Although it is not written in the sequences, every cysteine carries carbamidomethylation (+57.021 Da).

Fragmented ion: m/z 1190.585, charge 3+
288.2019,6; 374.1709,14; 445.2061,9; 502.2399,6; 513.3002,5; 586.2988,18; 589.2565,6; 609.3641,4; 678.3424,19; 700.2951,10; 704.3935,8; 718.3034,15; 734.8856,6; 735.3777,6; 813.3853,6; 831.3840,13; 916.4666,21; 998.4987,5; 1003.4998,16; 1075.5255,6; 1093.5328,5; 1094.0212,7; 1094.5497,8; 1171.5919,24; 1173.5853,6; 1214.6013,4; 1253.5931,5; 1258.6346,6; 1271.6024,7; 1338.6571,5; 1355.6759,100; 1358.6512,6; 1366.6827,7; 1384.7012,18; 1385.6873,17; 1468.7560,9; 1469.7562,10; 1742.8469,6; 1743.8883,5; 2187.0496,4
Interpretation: QVVSVIQDEESGLPFEAGSELPSPASPDSVTELR
Est. probability: 90%
Mods: none | Chemical formula: C154H245N39O58 | Calculated monoisotopic mass: 3568.7421 Da | Cleavages seen: 13 of 33 | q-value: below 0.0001
Ions assigned:
- 288.2019: y2
- 374.1709: PFE internal
- 445.2061: PFEA internal
- 513.3002: b5
- 586.2988: y11²⁺
- 589.2565: PFEAGS internal
- 609.3641: b6-NH3
- 678.3424: y13²⁺
- 704.3935: y6
- 734.8856: y14²⁺
- 916.4666: y8
- 998.4987: b9
- 1003.4998: y9
- 1093.5328: y21²⁺
- 1171.5919: y11
- 1214.6013: b11
- 1253.5931: b12-H2O
- 1258.6346: y12
- 1271.6024: b12
- 1338.6571: y13-NH3
- 1355.6759: y13
- 1366.6827: b13-H2O
- 1384.7012: b13
- 1468.7560: y14
- 1469.7562: y14+i

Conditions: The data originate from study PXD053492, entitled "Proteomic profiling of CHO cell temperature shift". Biological source: Cricetulus griseus. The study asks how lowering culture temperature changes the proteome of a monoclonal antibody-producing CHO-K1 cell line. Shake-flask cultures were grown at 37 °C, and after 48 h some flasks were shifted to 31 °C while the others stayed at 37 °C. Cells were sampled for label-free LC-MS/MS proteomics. Sample details: strain: CHO-K1 (monoclonal antibody producing); material: cells; medium: SFM-II; treatment: 37 °C (no shift). Digestion: trypsin. Acquisition details: instrument Orbitrap Eclipse, fragmentation HCD.